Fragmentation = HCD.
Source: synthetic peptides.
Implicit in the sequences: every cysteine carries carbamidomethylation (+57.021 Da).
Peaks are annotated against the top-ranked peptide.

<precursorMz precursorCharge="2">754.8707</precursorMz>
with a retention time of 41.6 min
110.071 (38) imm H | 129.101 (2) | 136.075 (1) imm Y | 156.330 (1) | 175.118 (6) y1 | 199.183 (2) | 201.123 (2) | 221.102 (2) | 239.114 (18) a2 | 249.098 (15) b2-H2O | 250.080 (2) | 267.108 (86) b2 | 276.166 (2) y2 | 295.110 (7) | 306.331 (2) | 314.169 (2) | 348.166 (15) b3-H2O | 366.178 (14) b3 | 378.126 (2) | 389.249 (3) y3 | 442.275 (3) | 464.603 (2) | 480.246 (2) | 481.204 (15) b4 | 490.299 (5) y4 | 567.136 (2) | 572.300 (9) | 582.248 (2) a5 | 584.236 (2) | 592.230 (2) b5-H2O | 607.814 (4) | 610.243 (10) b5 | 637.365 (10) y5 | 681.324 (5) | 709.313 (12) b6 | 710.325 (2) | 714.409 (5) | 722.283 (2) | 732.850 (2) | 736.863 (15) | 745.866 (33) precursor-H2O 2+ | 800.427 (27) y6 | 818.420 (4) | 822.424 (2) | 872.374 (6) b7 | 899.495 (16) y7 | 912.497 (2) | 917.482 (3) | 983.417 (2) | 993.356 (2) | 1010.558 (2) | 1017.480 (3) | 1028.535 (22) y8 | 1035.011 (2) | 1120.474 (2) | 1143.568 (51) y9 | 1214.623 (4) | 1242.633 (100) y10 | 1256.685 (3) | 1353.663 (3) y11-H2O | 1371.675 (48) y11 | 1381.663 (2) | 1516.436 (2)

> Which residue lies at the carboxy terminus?
Arginine (R)

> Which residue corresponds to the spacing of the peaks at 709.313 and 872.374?
For a gap of 163.061, the match is tyrosine (Y), with residue mass 163.063.

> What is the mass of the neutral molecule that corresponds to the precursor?
Multiplying (m/z − 1.00728) by 2 gives a neutral mass of 1507.727 Da.

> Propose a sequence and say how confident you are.
HEVDEVYFTLTR (almost certain, 99%)

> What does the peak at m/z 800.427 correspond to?
The signal at m/z 800.427 corresponds to y6, namely the last 6 residues (YFTLTR), charge 1+.

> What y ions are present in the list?
y1, y2, y3, y4, y5, y6, y7, y8, y9, y10 and y11.

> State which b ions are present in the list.
b2, b3, b4, b5, b6 and b7.